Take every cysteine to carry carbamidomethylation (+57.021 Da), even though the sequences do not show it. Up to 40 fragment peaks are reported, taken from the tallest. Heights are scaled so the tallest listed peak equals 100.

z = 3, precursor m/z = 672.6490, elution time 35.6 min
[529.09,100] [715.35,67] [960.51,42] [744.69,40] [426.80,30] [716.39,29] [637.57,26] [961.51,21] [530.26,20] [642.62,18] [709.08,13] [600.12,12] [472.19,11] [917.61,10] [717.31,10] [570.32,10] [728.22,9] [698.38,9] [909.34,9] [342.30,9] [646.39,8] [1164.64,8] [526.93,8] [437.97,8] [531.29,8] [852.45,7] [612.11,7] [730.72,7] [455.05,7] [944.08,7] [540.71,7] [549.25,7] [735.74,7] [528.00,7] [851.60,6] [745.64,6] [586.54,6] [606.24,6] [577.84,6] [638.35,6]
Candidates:
  LGRNEKFDFGHWGHCR | 99%
Elemental formula: C89H126N30O23S; Matched intensity: 61%; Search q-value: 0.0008
Annotated peaks:
y3: 472.19
y5: 715.35
y6: 852.45
y6^2: 426.80
y7: 909.34
y9^2: 586.54
b5: 570.32
b6: 698.38
b8: 960.51
b10: 1164.64
b12^2: 744.69
y4 or y8^2: 529.09
y5+i: 716.39
b8+i: 961.51

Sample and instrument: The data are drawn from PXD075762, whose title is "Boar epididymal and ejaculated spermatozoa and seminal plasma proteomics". Species of origin: Sus scrofa domesticus. The study characterises the proteomes of boar epididymal spermatozoa, ejaculated spermatozoa and seminal plasma to identify seminal plasma proteins bound to ejaculated sperm. Pooled samples from several boars were separated by SDS-PAGE into 20 gel bands each, and each band was analysed by nanoLC-MS/MS, in technical triplicate for the sperm samples. Sample details: strain: Pietrain; material: ejaculated spermatozoa; health: mature fertile; fraction: gel band 18; extract: SDS extraction, SDS-PAGE in-gel tryptic digest. The peptides come from proteins digested with trypsin. Spectra were acquired by CID fragmentation; the instrument was LTQ Orbitrap Velos. Fragment tolerance: 0.5 m/z.